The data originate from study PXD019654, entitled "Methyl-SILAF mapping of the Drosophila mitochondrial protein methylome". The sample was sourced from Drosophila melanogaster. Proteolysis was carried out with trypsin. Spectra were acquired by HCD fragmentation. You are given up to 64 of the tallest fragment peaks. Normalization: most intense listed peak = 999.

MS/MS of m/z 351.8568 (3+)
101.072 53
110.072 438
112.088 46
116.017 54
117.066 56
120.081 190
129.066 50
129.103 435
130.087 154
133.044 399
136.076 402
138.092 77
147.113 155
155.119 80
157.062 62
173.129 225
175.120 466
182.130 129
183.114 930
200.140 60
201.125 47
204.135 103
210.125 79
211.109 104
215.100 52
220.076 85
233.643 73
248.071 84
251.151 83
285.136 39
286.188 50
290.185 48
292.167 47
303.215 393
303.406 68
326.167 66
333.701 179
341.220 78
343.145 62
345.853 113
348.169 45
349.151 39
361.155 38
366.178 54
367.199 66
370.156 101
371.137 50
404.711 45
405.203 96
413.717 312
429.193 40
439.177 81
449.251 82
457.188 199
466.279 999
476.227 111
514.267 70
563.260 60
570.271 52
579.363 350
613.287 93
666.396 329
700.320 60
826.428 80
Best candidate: QVC[+57.0215]SLYKR (secure, 99%)
Chemical formula: C45H76N14O13S
Monoisotopic mass: 1052.5437 Da
Explained intensity: 68%
Bond coverage: 6 of 7
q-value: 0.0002
Source protein: NADH dehydrogenase [ubiquinone] 1 beta subcomplex subunit 9 (ND-B22, Q9VJZ4)
Position in protein: 14-21
Species: Drosophila melanogaster
Precursor neutral mass: 1052.549 Da
Annotation: {"a_1": 101.07, "immonium R-17": 112.09, "immonium C(cam)": 133.04, "immonium Y": 136.08, "internal SL-28": 173.13, "y_1": 175.12, "internal SL-18": 183.11, "a_2": 200.14, "internal SL": 201.13, "b_2-18": 210.13, "b_2-17": 211.11, "internal C[+57.0215]S-28": 220.08, "y_3^2": 233.64, "internal C[+57.0215]S": 248.07, "y_2-17": 286.19, "y_4^2": 290.19, "internal YK": 292.17, "y_2": 303.22, "y_5^2": 333.70, "internal C[+57.0215]SL-18": 343.15, "prec-18^3": 345.85, "internal C[+57.0215]SL": 361.16, "b_3-18": 370.16, "b_3-17": 371.14, "y_6-18^2": 404.71, "y_6-17^2": 405.20, "y_6^2": 413.72, "y_3-17": 449.25, "b_4-18": 457.19, "y_3": 466.28, "b_5-18": 570.27, "y_4": 579.36, "y_5": 666.40, "y_6": 826.43}